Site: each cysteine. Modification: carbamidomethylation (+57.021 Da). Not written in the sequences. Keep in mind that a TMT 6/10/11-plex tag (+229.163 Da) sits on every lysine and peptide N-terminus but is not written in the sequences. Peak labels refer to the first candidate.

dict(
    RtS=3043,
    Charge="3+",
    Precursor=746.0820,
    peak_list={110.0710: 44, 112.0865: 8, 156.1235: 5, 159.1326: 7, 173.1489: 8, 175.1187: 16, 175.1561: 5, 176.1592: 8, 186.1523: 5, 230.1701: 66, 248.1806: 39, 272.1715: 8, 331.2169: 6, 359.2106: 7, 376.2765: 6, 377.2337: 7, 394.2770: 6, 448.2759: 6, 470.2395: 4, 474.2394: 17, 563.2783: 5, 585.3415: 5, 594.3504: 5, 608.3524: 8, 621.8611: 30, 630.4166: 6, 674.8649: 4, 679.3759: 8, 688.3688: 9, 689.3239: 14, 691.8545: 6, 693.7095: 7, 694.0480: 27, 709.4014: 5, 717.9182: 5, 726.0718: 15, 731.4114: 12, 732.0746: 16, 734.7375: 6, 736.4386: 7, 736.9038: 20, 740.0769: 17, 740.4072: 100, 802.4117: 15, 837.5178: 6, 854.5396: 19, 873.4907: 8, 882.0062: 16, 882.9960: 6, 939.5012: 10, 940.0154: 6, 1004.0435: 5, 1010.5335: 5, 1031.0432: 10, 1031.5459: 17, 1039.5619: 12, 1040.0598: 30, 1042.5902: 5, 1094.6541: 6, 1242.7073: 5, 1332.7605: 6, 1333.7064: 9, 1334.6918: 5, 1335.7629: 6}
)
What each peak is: 110.0710 H immonium, 112.0865 R-17 immonium, 175.1187 y(1), 230.1701 tag ion, 272.1715 y(2), 331.2169 a(1), 359.2106 b(1), 470.2395 b(6)^2, 474.2394 b(2), 563.2783 b(7)^2, 689.3239 b(4), 691.8545 b(9)^2, 709.4014 y(9)-17^2, 717.9182 y(9)^2, 740.0769 p-18^3, 740.4072 p-17^3, 802.4117 b(5), 837.5178 y(5)-17, 854.5396 y(5), 873.4907 y(12)-17^2, 882.0062 y(12)^2, 1094.6541 y(7)-17
Sequence: EDNTIHWTRPQKPR, probability 0.99
Modifications: only the fixed ones; Matched intensity: 48%; Bond coverage: 9 of 13; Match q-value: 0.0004; From protein: Alpha-2-macroglobulin (A2M, Q7SIH1); Location: 1214-1227

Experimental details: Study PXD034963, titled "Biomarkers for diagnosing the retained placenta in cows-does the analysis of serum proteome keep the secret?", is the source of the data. Taxonomy: Bos taurus. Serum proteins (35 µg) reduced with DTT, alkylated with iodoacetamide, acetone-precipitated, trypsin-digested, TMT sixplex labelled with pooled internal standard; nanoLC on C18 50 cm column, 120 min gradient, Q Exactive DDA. The sample: material: serum; time: 12-24 h after calving; mixed groups: retained placenta and physiologic puerperium samples plus pooled internal standard. For digestion, trypsin was used. Acquisition instrument: Q Exactive.